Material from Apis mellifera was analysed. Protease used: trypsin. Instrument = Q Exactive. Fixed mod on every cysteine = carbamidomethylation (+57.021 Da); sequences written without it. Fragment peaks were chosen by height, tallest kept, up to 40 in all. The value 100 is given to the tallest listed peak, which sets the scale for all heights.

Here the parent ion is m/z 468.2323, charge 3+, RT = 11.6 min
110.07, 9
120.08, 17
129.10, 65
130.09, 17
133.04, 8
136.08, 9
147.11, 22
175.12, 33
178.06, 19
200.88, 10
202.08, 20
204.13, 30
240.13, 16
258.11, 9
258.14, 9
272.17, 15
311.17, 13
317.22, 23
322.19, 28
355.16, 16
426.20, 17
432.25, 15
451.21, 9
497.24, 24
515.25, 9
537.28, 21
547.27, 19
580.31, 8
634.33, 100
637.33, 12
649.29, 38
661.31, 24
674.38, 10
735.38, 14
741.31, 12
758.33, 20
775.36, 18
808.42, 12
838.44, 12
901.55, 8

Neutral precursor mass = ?
Neutral mass: 1401.675 Da; formula: (m/z − 1.00728) × 3.

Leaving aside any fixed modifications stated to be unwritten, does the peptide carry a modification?
No modification to report.

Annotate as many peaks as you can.
129.10 y(1)-H2O; 204.13 y(2); 661.31 y(6); 497.24 b(5)-H2O; 317.22 y(3); 147.11 y(1); 758.33 y(7)-NH3; 547.27 y(5); 775.36 y(7); 130.09 y(1)-NH3; 426.20 b(4)-H2O; 240.13 b(2)-H2O; 355.16 b(3)-H2O; 432.25 y(4); 515.25 b(5); 258.14 b(2)

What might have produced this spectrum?
EKDAALNNDDLGK
Conf.: 99%

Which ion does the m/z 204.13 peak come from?
m/z 204.13, ion y(2), the last 2 residues (GK), charge 1+.